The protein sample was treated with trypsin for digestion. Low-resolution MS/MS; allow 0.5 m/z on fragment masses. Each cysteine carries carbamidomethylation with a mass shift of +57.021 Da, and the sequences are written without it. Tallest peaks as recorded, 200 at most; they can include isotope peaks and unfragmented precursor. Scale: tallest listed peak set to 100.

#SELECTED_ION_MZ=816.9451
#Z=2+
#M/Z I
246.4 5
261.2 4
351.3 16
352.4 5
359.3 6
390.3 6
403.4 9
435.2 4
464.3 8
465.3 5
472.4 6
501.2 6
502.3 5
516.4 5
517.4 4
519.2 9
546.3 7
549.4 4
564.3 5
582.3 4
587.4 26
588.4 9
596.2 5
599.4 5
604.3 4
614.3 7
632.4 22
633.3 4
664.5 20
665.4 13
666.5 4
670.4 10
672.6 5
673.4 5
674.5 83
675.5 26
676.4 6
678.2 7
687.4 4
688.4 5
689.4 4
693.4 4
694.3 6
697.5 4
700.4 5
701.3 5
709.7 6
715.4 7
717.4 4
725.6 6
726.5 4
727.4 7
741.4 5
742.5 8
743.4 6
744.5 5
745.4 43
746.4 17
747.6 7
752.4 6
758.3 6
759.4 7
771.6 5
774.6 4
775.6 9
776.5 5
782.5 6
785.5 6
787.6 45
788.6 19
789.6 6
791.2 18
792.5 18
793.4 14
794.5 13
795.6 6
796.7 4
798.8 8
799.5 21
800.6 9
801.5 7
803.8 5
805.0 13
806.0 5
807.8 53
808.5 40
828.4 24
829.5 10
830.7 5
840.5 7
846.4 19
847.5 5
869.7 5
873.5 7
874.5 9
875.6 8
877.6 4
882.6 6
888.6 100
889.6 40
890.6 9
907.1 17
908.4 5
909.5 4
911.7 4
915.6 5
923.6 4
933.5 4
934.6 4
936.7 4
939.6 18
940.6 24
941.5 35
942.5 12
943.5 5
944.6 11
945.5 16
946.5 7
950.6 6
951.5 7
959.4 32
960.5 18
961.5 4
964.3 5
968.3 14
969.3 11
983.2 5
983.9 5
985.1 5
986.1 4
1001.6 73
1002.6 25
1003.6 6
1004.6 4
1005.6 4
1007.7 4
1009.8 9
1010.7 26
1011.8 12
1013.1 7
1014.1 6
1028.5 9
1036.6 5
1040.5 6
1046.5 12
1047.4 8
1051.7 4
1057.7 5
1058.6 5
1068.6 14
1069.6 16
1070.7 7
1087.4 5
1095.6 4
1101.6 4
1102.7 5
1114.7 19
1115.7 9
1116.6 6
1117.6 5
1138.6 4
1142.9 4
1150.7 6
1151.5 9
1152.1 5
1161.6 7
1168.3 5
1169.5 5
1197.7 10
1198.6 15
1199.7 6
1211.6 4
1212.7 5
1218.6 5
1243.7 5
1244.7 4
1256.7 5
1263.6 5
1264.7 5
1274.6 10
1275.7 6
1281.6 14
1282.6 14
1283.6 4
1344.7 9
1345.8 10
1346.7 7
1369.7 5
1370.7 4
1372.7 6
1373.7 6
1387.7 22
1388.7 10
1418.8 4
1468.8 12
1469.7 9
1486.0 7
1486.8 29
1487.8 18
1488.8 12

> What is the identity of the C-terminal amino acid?
K (lysine).

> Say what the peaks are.
y3 at 359.3, y4 at 472.4, y5 at 587.4, y6 at 674.5, y7 at 787.6, y8 at 888.6, y9 at 1001.6, y10 at 1114.7, y11 at 1243.7, y12 at 1372.7, b2 at 261.2, b3 at 390.3, b4 at 519.2, b5 at 632.4, b6 at 745.4, b7 at 846.4, b8 at 959.4, b9 at 1046.5, b10 at 1161.6, b11 at 1274.6, b12 at 1387.7, b13 at 1486.8, b4-H2O at 501.2, b5-H2O at 614.3, b6-H2O at 727.4, b7-H2O at 828.4, b8-H2O at 941.5, b9-H2O at 1028.5, b11-H2O at 1256.7, b12-H2O at 1369.7, b13-H2O at 1468.8, a5 at 604.3, a6 at 717.4, p-H2O++ at 807.8, y5 isotope at 588.4, b5 isotope at 633.3, y6 isotope at 675.5, b6 isotope at 746.4, y7 isotope at 788.6, b7-H2O isotope at 829.5, b7 isotope at 847.5, y8 isotope at 889.6, b8-H2O isotope at 942.5, b8 isotope at 960.5, y9 isotope at 1002.6, b9 isotope at 1047.4, y10 isotope at 1115.7, y11 isotope at 1244.7, b11 isotope at 1275.7, b12-H2O isotope at 1370.7, y12 isotope at 1373.7, b12 isotope at 1388.7, b13-H2O isotope at 1469.7, b13 isotope at 1487.8

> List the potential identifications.
1) MEEELLTLSDLIVK: secure, 99%

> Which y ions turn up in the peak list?
y3, y4, y5, y6, y7, y8, y9, y10, y11 and y12.

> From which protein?
Prolyl 4-hydroxylase subunit alpha-1 (A0A8W8L411), residues 33 to 46 (shared; other genes: 1).